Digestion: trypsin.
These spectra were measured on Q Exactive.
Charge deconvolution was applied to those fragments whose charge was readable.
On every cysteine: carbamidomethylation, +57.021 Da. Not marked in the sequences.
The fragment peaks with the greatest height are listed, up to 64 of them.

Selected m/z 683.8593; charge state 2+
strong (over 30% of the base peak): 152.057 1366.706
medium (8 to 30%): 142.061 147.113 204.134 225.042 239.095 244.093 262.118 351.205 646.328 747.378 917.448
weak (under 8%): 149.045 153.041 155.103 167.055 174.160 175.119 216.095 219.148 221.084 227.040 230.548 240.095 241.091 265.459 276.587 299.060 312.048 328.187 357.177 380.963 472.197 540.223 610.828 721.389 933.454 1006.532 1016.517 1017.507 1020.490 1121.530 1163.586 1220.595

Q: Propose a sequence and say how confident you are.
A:
* FNVGDRVEVFGK - 99%

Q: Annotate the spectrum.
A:
147.113 y1
204.134 y2
262.118 b2
351.205 y3
917.448 b8
1006.532 y9
1016.517 b9
1163.586 b10
1220.595 b11
1366.706 precursor

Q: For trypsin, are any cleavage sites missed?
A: The sequence shows 1: after R6.

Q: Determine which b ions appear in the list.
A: b2, b8, b9, b10 and b11.

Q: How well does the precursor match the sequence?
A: The calculated m/z comes out at 683.8593, for an error of 0.0 ppm.